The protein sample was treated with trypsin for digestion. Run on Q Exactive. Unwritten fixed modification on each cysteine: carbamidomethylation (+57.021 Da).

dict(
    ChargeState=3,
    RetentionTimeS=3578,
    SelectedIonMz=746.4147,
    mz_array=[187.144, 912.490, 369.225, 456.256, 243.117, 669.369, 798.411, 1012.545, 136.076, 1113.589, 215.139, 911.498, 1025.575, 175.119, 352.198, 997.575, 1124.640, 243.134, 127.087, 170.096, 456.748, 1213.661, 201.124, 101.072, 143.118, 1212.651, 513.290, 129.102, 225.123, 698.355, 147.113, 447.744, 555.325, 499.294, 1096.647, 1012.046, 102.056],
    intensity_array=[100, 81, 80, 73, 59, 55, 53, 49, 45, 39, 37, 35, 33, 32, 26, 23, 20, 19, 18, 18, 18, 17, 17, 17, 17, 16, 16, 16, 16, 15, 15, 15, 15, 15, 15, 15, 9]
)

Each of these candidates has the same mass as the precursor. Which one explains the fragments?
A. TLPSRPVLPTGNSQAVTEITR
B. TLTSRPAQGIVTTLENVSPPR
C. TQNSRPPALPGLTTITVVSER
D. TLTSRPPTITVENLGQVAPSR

Pick B, TLTSRPAQGIVTTLENVSPPR.

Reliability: almost certain
Peak annotations: 175.119: y1, 369.225: y3, 456.256: y4, 555.325: y5, 669.369: y6, 798.411: y7, 911.498: y8, 1012.545: y9, 1113.589: y10, 1212.651: y11, 1012.046: y19(2+), 215.139: b2, 912.490: b9, 456.748: b9(2+), 1025.575: b10, 513.290: b10(2+), 1124.640: b11, 352.198: y3-17, 447.744: b9-18(2+), 187.144: a2, 997.575: a10, 1096.647: a11, 201.124: int VT, 225.123: int LE-18, 243.134: int LE, 101.072: Imm-Q, 102.056: Imm-E, 1213.661: y11+i